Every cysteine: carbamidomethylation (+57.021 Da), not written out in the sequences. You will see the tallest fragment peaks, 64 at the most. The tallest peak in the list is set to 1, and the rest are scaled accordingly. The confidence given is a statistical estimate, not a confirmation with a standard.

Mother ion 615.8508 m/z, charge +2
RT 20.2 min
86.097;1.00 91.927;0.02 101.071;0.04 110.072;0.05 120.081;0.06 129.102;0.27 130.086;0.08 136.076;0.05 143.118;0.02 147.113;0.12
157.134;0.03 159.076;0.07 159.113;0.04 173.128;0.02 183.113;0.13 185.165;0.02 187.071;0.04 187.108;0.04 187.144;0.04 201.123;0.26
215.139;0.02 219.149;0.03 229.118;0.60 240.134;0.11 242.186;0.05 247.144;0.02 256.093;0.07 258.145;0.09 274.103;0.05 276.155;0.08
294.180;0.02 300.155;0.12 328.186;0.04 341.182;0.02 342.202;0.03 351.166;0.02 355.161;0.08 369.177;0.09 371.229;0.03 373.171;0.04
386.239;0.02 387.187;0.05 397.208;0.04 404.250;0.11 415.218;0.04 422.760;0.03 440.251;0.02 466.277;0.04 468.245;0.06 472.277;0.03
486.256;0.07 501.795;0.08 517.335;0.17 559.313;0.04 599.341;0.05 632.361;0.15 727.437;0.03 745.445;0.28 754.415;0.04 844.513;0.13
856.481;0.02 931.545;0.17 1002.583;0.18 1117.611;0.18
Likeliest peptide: IDASVLDLKEK (very high)
Modifications: none; Chemical formula: C54H95N13O19; Monoisotopic mass: 1229.6867 Da; Mass error: +0.3 ppm; Taxon: Acetivibrio thermocellus; Precursor neutral mass: 1229.687 Da; Order not shown by the fragments: none
Ion assignments:
y1: 147.113
y2: 276.155
y3: 404.250
y4: 517.335
y5: 632.361
y6: 745.445
y7: 844.513
y7++: 422.760
y8: 931.545
y8++: 466.277
y9: 1002.583
y9++: 501.795
y10: 1117.611
y10++: 559.313
b2: 229.118
b3: 300.155
b4: 387.187
b5: 486.256
b6: 599.341
y1-H2O: 129.102
y1-NH3: 130.086
y2-H2O: 258.145
y3-H2O: 386.239
y6-H2O: 727.437
b4-H2O: 369.177
b5-H2O: 468.245
a2: 201.123
internal-AS: 159.076
internal-SV-CO: 159.113
internal-DA: 187.071
internal-SV: 187.108
internal-LK: 242.186
internal-DAS-H2O: 256.093
internal-DAS: 274.103
internal-VLD: 328.186
internal-LDL: 342.202
internal-LKE: 371.229
internal-DASV: 373.171
internal-SVLD: 415.218
imm(L/I): 86.097

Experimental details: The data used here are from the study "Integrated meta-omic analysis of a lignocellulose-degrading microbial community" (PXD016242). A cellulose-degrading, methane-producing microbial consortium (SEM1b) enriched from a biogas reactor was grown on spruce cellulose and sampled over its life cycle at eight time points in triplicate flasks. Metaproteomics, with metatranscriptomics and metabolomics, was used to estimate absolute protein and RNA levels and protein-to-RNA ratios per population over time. Recorded for this sample: organism: SEM1b microbial consortium (Ruminiclostridium thermocellum, Coprothermobacter proteolyticus, Methanothermobacter thermautotrophicus and others); material: cells from culture; medium: spruce cellulose medium; time: 13 h. Digestion of the proteins employed trypsin. The measurements used Q Exactive as the mass spectrometer and HCD for fragmentation.